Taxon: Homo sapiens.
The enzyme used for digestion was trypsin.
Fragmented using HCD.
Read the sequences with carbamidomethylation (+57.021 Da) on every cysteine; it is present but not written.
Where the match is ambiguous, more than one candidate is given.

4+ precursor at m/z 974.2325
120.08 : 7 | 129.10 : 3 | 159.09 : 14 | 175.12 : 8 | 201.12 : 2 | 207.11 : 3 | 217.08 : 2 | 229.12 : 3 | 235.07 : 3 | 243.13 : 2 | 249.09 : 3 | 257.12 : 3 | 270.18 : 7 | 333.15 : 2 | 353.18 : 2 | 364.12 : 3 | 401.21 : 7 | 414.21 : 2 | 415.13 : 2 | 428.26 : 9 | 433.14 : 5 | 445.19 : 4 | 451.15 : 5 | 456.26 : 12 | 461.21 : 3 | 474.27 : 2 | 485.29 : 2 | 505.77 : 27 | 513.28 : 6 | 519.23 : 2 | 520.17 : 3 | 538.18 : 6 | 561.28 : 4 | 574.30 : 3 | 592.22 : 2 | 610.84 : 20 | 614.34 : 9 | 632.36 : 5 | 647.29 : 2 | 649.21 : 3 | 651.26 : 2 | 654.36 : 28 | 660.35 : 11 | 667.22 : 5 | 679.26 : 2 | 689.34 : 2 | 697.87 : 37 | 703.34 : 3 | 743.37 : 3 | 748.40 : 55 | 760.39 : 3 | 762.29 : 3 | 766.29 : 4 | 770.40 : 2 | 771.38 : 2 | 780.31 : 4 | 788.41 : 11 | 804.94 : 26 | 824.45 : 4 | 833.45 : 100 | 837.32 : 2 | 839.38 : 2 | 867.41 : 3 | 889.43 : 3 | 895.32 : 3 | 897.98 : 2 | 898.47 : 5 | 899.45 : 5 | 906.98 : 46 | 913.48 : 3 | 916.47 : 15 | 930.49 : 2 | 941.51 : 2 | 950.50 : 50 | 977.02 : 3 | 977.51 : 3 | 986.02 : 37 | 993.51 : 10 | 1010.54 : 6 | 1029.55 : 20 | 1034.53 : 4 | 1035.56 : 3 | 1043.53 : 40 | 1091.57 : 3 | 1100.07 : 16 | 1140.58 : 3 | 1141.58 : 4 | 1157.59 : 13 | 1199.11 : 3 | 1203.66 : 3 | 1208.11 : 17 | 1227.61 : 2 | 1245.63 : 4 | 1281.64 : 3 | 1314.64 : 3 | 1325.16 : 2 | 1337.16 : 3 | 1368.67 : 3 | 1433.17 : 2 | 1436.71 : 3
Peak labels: y1 +R = 175.12, y3 +PE = 401.21, y5 +GR = 614.34, y8 +GLE = 913.48, y9 +P = 1010.54, y9^2+ = 505.77, y11^2+ +PI = 610.84, y12^2+ +S = 654.36, y13^2+ +S = 697.87, y14^2+ +T = 748.40, y15^2+ +L = 804.94, y16^2+ +G = 833.45, y17^2+ +F = 906.98, y18^2+ +S = 950.50, y19^2+ +A = 986.02, y20^2+ +D = 1043.53, y21^2+ +L = 1100.07, y22^2+ +D = 1157.59, y23^2+ +T = 1208.11, y24^2+ +M[+15.9949] = 1281.64, y26^2+ +SS = 1368.67, b3 +VGL = 270.18, b4 +W = 456.26, b5 +G = 513.28, b6 +F = 660.35, b7 +Q = 788.41, b8 +Q = 916.47, b9 +I = 1029.55, b11 +ES = 1245.63, y9-NH3 = 993.51, y16-H2O^2+ = 824.45, y17-H2O^2+ = 897.98, y19-H2O^2+ = 977.02, y19-NH3^2+ = 977.51, y20-H2O^2+ = 1034.53, y21-NH3^2+ = 1091.57, y23-H2O^2+ = 1199.11, b7-H2O = 770.40, b7-NH3 = 771.38, b8-NH3 = 899.45, b10-H2O = 1140.58, b10-NH3 = 1141.58, b11-H2O = 1227.61, b12-H2O = 1314.64, a2 = 129.10, a4 = 428.26, a5 = 485.29, a6 = 632.36, int(DL-CO) = 201.12, int(ES) = 217.08, int(DL) = 229.12, int(SM[+15.9949]) = 235.07, int(IE) = 243.13, int(M[+15.9949]T) = 249.09, int(QQ) = 257.12, int(GFQ) = 333.15, int(M[+15.9949]TD) = 364.12, int(GLWG) = 414.21, int(TDLD) = 445.19, int(ESSM[+15.9949]) = 451.15, int(GFQQ) = 461.21, Imm-F = 120.08, Imm-W = 159.09
Likeliest peptide: VGLWGFQQIESSM[+15.9949]TDLDASFGLTSSPIPGLEGRPER
Certainty: 99%
Calculated monoisotopic mass: 3892.8942 Da; Precursor mass error: +1.7 ppm; Share of listed intensity explained: 88%; Measured neutral mass: 3892.901 Da